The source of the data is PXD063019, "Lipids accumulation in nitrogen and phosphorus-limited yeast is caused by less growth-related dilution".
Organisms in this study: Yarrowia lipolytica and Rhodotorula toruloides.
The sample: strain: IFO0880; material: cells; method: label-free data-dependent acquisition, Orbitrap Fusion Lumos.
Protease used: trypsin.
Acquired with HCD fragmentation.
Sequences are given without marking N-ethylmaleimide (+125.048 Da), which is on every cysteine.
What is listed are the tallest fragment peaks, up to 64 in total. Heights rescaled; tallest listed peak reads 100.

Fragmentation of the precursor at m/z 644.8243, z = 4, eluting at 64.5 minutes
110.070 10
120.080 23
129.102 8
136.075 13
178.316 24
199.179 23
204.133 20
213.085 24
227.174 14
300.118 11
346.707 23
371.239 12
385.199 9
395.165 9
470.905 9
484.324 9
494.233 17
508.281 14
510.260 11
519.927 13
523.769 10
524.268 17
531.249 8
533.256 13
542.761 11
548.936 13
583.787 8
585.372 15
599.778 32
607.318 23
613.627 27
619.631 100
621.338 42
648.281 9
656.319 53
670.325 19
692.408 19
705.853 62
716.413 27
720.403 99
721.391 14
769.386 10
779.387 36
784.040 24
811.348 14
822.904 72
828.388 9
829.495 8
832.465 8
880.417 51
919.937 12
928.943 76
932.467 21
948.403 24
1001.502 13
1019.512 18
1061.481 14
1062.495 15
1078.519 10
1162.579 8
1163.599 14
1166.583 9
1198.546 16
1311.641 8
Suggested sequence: LIGHAEVPDSFVIHLHYDAEEGK - 99%
Theoretical neutral mass: 2575.2707 Da; Precursor mass error: -1.0 ppm; Share of listed intensity explained: 74%; Backbone bonds with an ion: 16 of 22; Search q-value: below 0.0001; Neutral mass: 2575.268 Da
Peaks accounted for: Imm-H (110.07), Imm-F (120.08), y1-18 (129.10), Imm-Y (136.08), a2 (199.18), y2 (204.13), int PD (213.09), b2 (227.17), int PDS (300.12), int GHAE (395.17), y12^3 (470.91), b10^2 (510.26), y13^3 (519.93), y9^2 (531.25), y5 (533.26), y14^3 (548.94), y10^2 (599.78), y16^3 (619.63), b6 (621.34), y6 (648.28), y11^2 (656.32), a7 (692.41), y12^2 (705.85), b7 (720.40), y13^2 (779.39), y21^3 (784.04), y7 (811.35), y14^2 (822.90), y15^2 (880.42), y16-18^2 (919.94), y16^2 (928.94), y8 (948.40), b10-18 (1001.50), b10 (1019.51), y9 (1061.48), y19^2 (1078.52), b11 (1166.58), y10 (1198.55), y11 (1311.64)